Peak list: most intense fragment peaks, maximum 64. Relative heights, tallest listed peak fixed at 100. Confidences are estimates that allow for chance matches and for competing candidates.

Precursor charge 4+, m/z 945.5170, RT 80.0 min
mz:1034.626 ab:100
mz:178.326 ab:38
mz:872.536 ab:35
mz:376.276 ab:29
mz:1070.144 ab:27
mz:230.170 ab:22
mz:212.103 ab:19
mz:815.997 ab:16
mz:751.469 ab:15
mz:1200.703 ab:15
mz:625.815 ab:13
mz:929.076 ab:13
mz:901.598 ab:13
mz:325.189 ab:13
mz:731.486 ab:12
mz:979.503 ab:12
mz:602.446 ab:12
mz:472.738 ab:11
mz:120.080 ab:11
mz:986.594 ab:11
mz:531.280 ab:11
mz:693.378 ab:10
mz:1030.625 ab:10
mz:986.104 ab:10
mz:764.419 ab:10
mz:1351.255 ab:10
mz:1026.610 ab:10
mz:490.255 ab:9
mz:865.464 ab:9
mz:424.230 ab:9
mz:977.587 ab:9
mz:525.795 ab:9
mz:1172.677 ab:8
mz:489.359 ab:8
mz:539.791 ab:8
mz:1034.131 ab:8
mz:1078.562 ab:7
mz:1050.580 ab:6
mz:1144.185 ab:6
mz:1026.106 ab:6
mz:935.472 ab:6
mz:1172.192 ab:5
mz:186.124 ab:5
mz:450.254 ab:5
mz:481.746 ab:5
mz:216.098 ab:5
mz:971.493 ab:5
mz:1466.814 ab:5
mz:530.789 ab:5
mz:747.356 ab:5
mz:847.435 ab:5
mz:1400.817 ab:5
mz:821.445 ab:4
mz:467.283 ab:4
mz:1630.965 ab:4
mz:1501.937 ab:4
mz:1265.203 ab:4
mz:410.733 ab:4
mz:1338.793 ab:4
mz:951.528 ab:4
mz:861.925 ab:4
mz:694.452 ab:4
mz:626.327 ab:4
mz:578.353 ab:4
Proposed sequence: YGK[TMT6plex]DATNVGDEGGFAPNILENK[TMT6plex]EGLELLK[TMT6plex]
How sure: high
Formula: C160[13C]12H275N38[15N]3O53
Matched intensity: 79%
Protein match: Alpha-enolase (ENO1, P06733)
Protein positions: 200-228
Taxon: Homo sapiens
Precursor neutral mass: 3778.039 Da
Residues the ladder does not order: Y1-K3, G9-D10, G24-L25
Fragment assignments:
mz:1034.626 ab:100 y_14++
mz:178.326 ab:38 ?
mz:872.536 ab:35 y_11++
mz:376.276 ab:29 y_1
mz:1070.144 ab:27 y_15++
mz:230.170 ab:22 cleaved tag
mz:212.103 ab:19 internal-PN
mz:815.997 ab:16 y_10++
mz:751.469 ab:15 y_9++
mz:1200.703 ab:15 y_18++
mz:625.815 ab:13 b_10++
mz:929.076 ab:13 y_12++
mz:901.598 ab:13 y_6
mz:325.189 ab:13 internal-PNI
mz:731.486 ab:12 y_4
mz:979.503 ab:12 b_7
mz:602.446 ab:12 y_3
mz:472.738 ab:11 ?
mz:120.080 ab:11 imm. F
mz:986.594 ab:11 ?
mz:531.280 ab:11 b_8-NH3++
mz:693.378 ab:10 b_4
mz:1030.625 ab:10 y_7
mz:986.104 ab:10 y_13++
mz:764.419 ab:10 b_5
mz:1351.255 ab:10 y_21++
mz:1026.610 ab:10 y_14-NH3++ isotope
mz:490.255 ab:9 b_7++
mz:865.464 ab:9 b_6
mz:424.230 ab:9 b_6-H2O++
mz:977.587 ab:9 y_13-NH3++
mz:525.795 ab:9 ?
mz:1172.677 ab:8 ?
mz:489.359 ab:8 y_2
mz:539.791 ab:8 b_8++
mz:1034.131 ab:8 ?
mz:1078.562 ab:7 b_8
mz:1050.580 ab:6 a_8
mz:1144.185 ab:6 ?
mz:1026.106 ab:6 y_14-NH3++
mz:935.472 ab:6 ?
mz:1172.192 ab:5 y_17++
mz:186.124 ab:5 ?
mz:450.254 ab:5 ?
mz:481.746 ab:5 b_7-NH3++
mz:216.098 ab:5 internal-TN
mz:971.493 ab:5 ?
mz:1466.814 ab:5 ?
mz:530.789 ab:5 b_8-H2O++
mz:747.356 ab:5 b_13++
mz:847.435 ab:5 ?
mz:1400.817 ab:5 ?
mz:821.445 ab:4 ?
mz:467.283 ab:4 ?
mz:1630.965 ab:4 y_10
mz:1501.937 ab:4 y_9
mz:1265.203 ab:4 y_19++
mz:410.733 ab:4 ?
mz:1338.793 ab:4 ?
mz:951.528 ab:4 ?
mz:861.925 ab:4 ?
mz:694.452 ab:4 y_8++
mz:626.327 ab:4 ?
mz:578.353 ab:4 b_3

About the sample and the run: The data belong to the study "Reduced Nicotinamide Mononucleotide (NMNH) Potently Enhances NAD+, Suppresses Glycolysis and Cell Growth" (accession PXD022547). Taxonomy: Homo sapiens. The sample: material: cultured cells. The digestion used trypsin. Instrument: Orbitrap Fusion Lumos, HCD.